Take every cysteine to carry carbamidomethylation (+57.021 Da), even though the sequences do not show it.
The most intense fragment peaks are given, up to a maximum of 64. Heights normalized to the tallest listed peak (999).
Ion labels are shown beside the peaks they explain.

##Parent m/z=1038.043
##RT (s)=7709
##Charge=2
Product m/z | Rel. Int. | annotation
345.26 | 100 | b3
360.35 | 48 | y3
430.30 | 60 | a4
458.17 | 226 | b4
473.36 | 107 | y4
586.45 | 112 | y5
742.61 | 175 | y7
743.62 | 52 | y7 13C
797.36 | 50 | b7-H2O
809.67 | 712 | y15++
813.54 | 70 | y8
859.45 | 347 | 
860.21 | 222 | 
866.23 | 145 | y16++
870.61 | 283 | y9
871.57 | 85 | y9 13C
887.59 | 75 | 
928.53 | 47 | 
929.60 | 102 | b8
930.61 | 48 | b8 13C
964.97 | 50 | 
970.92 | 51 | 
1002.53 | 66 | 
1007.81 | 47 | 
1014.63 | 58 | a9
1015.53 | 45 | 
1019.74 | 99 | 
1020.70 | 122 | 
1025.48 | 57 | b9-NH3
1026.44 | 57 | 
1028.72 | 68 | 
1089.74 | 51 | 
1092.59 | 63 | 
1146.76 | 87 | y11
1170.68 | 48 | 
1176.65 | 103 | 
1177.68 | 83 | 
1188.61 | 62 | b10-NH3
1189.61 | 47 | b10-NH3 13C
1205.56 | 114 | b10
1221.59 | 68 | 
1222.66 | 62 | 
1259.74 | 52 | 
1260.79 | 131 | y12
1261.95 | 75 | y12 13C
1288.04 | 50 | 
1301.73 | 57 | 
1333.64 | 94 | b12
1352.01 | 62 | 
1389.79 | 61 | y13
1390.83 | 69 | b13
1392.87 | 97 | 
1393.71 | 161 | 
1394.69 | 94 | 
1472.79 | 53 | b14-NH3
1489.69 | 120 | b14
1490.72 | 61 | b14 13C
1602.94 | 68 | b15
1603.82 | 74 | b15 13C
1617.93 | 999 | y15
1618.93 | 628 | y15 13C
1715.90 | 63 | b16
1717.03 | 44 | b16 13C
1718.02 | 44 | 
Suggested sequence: TDQIPMENLYGAGVIINVK (prob. 99%)
Chemical formula: C92H151N23O29S
Bond coverage: 12 of 18
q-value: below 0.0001
From protein: Kynurenine formamidase (A0A8W8MSI9)
Residues: 90-108
Precursor neutral mass: 2074.071 Da

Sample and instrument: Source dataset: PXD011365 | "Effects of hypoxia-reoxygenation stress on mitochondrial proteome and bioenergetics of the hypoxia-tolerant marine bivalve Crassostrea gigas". Taxonomy: Magallana gigas. Conditions of this sample: material: gill mitochondria; extract: phosphoprotein-enriched mitochondrial proteins. Digestion protease: trypsin. Fragment ions were generated by CID. Fragments were measured at unit resolution, so match them within 0.5 m/z.